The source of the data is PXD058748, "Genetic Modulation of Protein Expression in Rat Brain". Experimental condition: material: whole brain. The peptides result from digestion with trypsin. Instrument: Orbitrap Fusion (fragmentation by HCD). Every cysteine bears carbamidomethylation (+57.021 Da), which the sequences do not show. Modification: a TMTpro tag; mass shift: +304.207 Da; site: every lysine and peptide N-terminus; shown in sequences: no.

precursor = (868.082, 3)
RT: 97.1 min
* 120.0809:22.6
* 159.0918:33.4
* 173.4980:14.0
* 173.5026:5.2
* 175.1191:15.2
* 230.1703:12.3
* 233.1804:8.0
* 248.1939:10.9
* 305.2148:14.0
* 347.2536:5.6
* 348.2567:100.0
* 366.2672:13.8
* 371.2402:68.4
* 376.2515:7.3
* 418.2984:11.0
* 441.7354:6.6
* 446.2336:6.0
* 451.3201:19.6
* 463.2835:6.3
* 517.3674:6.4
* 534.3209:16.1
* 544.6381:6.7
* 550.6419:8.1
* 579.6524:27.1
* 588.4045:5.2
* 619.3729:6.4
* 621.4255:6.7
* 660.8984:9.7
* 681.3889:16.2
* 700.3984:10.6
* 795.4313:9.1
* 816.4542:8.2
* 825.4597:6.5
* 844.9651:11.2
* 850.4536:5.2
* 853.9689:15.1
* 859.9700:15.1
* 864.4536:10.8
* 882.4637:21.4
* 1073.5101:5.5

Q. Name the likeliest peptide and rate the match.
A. ASAFNSWFENAEEDLTDPVR - confident

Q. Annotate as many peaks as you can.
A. a1 at 348.2567, y3 at 371.2402, W immonium at 159.0918, F immonium at 120.0809, b6 at 882.4637, b4 at 681.3889, b3 at 534.3209, y1 at 175.1191, cleaved tag at 305.2148, b6-H2O at 864.4536, y6 at 700.3984, b5 at 795.4313, b1 at 376.2515, b2 at 463.2835, y9 at 1073.5101